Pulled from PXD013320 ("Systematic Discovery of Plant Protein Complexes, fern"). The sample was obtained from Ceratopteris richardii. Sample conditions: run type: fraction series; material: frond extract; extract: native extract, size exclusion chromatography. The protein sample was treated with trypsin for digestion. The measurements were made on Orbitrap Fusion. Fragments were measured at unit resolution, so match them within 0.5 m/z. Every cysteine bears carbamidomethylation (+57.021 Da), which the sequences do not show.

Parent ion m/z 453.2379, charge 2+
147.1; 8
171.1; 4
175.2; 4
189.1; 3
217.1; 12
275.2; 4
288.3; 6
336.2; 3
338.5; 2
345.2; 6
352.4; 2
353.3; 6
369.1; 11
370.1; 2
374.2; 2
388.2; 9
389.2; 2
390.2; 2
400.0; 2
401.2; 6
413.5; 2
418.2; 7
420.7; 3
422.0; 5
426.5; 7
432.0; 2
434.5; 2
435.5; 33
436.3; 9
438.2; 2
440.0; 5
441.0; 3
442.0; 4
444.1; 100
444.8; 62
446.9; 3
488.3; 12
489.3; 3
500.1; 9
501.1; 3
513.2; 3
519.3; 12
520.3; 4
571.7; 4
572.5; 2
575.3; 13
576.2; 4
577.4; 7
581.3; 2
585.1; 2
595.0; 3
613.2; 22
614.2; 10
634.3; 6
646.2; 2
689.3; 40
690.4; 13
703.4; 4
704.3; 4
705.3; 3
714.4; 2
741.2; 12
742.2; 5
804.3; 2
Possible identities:
#1 TDNSSIIR | near certain, 99%
Molecular formula: C36H64N12O15 | Theoretical neutral mass: 904.4614 Da | Mass error: -0.2 ppm | Share of listed intensity explained: 40% | Bond coverage: 5 of 7 | Protein: spermidine synthase (KP509_29G017000, A0A8T2R6P1) | Organism: Ceratopteris richardii | Measured neutral mass: 904.461 Da | Residues whose order the peaks leave open: S5-I7
Ions assigned: 175.2 [y1+]; 488.3 [y4+]; 575.3 [y5+]; 689.3 [y6+]; 804.3 [y7+]; 217.1 [b2+]; 418.2 [b4+]; 400.0 [b4-H2O+]; 714.4 [b7-NH3+]; 189.1 [a2+]; 703.4 [a7+]; 444.1 [prec-H2O++]; 489.3 [y4+ M+1]; 576.2 [y5+ M+1]; 690.4 [y6+ M+1]